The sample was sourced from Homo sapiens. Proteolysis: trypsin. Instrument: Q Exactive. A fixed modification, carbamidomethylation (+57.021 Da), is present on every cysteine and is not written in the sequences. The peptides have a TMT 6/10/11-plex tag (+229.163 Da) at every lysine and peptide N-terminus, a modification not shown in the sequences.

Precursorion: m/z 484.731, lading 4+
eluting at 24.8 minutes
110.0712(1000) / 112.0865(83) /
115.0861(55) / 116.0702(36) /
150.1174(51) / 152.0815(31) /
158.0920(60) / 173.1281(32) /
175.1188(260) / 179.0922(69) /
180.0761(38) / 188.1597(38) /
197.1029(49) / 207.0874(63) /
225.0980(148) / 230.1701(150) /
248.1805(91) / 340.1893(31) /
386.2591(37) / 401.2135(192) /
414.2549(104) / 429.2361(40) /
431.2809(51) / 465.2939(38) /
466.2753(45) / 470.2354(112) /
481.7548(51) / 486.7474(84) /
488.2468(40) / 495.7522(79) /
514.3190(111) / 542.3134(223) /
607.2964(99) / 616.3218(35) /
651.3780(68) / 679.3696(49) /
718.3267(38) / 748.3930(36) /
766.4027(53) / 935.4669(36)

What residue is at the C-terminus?
Arginine, symbol R.

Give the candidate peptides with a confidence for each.
PSQHSHSIQHS(+79.97)PER
Confidence in the match: almost certain
Also possible: none

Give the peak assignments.
110.0712 = immonium H; 112.0865 = immonium R-NH3; 158.0920 = y1-NH3; 175.1188 = y1; 197.1029 = internal-HS-CO; 207.0874 = internal-HS-H2O; 225.0980 = internal-HS; 230.1701 = tag ion; 340.1893 = b4++; 386.2591 = a2; 401.2135 = y3; 414.2549 = b2; 470.2354 = y4-H3PO4; 486.7474 = b7-H2O++; 495.7522 = b7++; 514.3190 = a3; 542.3134 = b3; 607.2964 = y5-H3PO4; 616.3218 = b9++; 651.3780 = a4; 679.3696 = b4; 748.3930 = b5-H2O; 766.4027 = b5; 935.4669 = y8-H3PO4

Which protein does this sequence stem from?
Bcl-2-associated transcription factor 1 (BCLAF1, Q9NYF8), residues 258 to 271.

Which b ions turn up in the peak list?
b2, b3, b4, b5, b7 and b9.